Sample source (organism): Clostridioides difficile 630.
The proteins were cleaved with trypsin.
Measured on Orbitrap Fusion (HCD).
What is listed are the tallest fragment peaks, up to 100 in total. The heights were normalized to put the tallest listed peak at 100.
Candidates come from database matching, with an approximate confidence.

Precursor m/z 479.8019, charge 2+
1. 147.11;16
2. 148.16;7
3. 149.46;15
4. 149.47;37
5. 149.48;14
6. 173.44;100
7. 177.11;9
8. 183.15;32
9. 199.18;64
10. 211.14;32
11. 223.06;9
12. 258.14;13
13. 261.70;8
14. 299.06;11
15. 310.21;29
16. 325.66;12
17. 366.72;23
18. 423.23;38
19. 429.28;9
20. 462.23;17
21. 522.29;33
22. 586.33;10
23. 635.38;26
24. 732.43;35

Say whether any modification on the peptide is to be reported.
No.

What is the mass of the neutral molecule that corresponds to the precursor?
957.589 Da, where the mass equals 2 times (m/z − 1.00728).

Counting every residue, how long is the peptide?
It has 8 residues.

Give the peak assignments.
y1+ +K = 147.11 | y3+ +FE = 423.23 | y4+ +V = 522.29 | y5+ +L = 635.38 | y6+ +P = 732.43 | y6++ = 366.72 | y2-H2O+ = 258.14 | a2+ = 199.18 | int(LP-CO) = 183.15 | int(LP) = 211.14 | int(PLV) = 310.21 | int(PLVFE) = 586.33

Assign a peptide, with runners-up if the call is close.
LLPLVFEK 0.99

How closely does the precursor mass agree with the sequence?
Theoretical m/z = 479.8022, thus error = -0.7 ppm.

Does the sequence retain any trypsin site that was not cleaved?
Missed cleavages: none.

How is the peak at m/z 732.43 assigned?
Ion y6+ is the peak at m/z 732.43: the last 6 residues (PLVFEK), charge 1+.

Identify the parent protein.
ATP synthase gamma chain (atpG, Q180W7), residues 184 to 191.